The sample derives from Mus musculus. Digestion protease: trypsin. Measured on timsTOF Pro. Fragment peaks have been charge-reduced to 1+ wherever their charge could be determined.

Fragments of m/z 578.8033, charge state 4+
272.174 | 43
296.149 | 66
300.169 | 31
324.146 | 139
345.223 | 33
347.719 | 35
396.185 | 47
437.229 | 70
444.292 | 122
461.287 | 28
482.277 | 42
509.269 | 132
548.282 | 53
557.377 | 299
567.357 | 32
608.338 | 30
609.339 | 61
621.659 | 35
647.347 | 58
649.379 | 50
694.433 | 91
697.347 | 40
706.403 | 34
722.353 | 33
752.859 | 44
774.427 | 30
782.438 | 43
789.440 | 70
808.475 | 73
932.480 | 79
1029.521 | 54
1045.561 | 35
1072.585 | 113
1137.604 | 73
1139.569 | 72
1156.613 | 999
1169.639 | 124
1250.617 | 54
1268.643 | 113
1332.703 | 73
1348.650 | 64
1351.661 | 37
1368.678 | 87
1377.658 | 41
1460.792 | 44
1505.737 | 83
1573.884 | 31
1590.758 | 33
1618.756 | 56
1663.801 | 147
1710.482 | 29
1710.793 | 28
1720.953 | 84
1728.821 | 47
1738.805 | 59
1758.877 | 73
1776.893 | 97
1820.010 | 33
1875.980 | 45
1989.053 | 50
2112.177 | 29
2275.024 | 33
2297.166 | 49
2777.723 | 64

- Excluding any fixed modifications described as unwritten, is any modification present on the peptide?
  No modifications to list.

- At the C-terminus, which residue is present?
  That is arginine (R).

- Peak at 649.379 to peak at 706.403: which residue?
  The difference is 57.024, which corresponds to glycine (G), residue mass 57.021.

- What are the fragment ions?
  296.149 (a2); 324.146 (b2); 345.223 (y3); 347.719 (y6(2+)); 437.229 (b3); 444.292 (y4); 557.377 (y5); 649.379 (b5); 694.433 (y6); 706.403 (b6); 752.859 (b13(2+)); 789.440 (b7-18); 808.475 (y7); 1045.561 (b9); 1250.617 (y11-17); 1351.661 (y12-17); 1368.678 (y12); 1505.737 (y13); 1590.758 (a14); 1618.756 (b14); 1663.801 (y15); 1738.805 (b15-17); 1758.877 (y16-18); 1776.893 (y16); 1875.980 (y17); 1989.053 (y18)

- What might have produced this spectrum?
    HWLVLGTHTSDEQNHLVVAR (0.99)